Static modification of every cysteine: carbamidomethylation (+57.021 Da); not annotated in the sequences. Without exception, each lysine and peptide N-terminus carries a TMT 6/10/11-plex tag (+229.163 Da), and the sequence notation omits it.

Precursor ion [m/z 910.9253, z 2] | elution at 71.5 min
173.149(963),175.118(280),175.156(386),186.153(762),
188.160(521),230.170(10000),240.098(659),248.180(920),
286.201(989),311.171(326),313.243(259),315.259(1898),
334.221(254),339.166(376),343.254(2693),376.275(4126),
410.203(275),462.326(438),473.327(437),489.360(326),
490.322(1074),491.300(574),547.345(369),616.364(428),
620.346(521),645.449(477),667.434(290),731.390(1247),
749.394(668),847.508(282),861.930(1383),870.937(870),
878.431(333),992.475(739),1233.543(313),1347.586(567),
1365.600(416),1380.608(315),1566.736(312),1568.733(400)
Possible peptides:
  LFGS[Phospho]DNEEEDK 0.99
Monoisotopic mass: 1819.8283 Da
Mass error: +4.3 ppm
Bond coverage: 9 of 10
Protein: Elongation factor 1-delta (EEF1D, P29692)
Organism: Homo sapiens
Measured neutral mass: 1819.836 Da
Residues whose order the peaks leave open: S4-D5
Assignments:
y1 +K: 376.275
y2 +D: 491.300
y3 +E: 620.346
y4 +E: 749.394
y5 +E: 878.431
y6 +N: 992.475
b1 +L: 343.254
b2 +F: 490.322
b3 +G: 547.345
y9-98: 1233.543
y10-98: 1380.608
b4-98: 616.364
b5-98: 731.390
b10-98: 1347.586
a1: 315.259
a2: 462.326
prec-98^2: 861.930
whole tag: 230.170

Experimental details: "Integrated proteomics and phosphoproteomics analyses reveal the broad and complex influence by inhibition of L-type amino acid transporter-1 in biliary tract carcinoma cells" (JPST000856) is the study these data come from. organism=Homo sapiens. The sample: strain: HuCCT1; material: biliary tract cancer cells; extract: IMAC phosphopeptide enrichment. The digest was prepared with trypsin. The spectra were recorded on Q Exactive.